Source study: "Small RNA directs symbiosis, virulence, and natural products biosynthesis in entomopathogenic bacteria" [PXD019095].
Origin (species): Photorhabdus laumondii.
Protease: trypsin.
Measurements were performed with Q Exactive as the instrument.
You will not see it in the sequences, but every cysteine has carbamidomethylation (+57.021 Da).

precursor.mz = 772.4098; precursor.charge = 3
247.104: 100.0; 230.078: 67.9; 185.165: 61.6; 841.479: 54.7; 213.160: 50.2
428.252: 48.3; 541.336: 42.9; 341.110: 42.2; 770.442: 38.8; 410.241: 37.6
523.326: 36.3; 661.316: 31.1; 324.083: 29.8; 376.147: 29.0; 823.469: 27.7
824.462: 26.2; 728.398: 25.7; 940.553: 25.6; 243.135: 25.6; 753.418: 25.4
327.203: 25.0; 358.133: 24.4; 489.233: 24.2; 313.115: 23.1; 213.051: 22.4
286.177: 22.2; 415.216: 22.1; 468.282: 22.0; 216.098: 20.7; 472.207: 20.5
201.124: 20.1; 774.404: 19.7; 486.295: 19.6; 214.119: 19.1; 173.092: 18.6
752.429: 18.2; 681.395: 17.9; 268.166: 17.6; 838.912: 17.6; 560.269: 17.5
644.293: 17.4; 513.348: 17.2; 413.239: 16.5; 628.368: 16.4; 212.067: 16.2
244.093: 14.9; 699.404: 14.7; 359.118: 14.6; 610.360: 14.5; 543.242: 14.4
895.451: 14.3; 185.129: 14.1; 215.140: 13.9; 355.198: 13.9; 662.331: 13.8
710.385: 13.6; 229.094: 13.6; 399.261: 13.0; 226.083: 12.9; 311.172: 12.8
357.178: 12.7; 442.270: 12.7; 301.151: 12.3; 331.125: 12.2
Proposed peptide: IVNTLSAAAVNDTASLITALENN
Confidence: 99%
Modifications: none
Formula: C98H167N27O37
Calculated mass: 2314.2016 Da
Precursor mass error: +2.6 ppm
Backbone bonds with an ion: 15 of 22
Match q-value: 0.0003
Protein's organism: Photorhabdus laumondii
Observed mass: 2314.208 Da
Residues whose order the peaks leave open: I1-V2, N11-L16
Peak assignments:
173.092,int TA
185.129,int AL
185.165,a2
201.124,int LS
213.160,b2
214.119,int VN
215.140,int TL
216.098,int NT
226.083,int EN-18
229.094,y2-18
230.078,y2-17
243.135,int LE
244.093,int EN
247.104,y2
268.166,int ITA-18
286.177,int ITA
301.151,int SAAA
313.115,int NDT-18
327.203,b3
331.125,int NDT
357.178,int LEN
358.133,y3-18
359.118,y3-17
376.147,y3
399.261,int LITA
410.241,b4-18
415.216,int TALE
428.252,b4
472.207,y4-17
489.233,y4
513.348,a5
523.326,b5-18
541.336,b5
543.242,y5-17
560.269,y5
610.360,b6-18
628.368,b6
644.293,y6-17
661.316,y6
681.395,b7-18
699.404,b7
752.429,b8-18
753.418,b8-17
770.442,b8
774.404,y7
823.469,b9-18
824.462,b9-18 isotope
841.479,b9
940.553,b10